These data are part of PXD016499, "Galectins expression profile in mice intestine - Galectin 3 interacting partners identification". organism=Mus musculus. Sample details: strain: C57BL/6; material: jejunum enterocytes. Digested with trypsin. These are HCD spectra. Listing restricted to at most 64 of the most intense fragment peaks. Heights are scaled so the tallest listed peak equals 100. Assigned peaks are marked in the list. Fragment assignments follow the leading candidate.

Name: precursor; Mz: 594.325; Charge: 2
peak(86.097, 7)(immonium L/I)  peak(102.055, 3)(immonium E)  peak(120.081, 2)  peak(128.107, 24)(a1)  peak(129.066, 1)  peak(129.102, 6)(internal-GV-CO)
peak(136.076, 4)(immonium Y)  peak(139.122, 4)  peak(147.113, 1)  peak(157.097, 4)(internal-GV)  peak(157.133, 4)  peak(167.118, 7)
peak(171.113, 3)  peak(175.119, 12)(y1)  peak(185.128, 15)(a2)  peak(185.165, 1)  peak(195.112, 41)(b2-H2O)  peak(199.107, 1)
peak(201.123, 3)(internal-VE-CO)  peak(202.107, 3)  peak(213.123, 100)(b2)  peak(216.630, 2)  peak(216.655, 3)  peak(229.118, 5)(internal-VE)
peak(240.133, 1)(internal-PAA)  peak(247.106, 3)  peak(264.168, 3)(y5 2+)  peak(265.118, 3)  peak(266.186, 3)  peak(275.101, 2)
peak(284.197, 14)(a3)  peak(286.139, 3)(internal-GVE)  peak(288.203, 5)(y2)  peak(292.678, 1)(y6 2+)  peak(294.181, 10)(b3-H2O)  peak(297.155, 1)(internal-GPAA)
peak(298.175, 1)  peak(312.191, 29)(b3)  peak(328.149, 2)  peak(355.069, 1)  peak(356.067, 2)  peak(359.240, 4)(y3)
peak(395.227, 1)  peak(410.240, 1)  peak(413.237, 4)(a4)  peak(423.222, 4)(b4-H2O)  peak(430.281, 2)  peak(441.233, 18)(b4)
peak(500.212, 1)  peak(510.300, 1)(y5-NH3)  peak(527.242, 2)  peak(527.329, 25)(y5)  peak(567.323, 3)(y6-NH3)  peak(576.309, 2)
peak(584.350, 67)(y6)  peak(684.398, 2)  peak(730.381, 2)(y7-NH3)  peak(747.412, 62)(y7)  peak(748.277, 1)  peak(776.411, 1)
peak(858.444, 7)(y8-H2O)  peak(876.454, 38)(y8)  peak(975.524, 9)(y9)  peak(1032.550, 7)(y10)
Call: [+42.0106]-LGVEYGPAAIR, 0.85
Calculated mass: 1186.6346 Da | Share of listed intensity explained: 90% | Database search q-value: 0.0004 | Source protein: Arginase-2, mitochondrial (Arg2, O08691) | Protein positions: 40-50 | Order taken from the database: P7-A8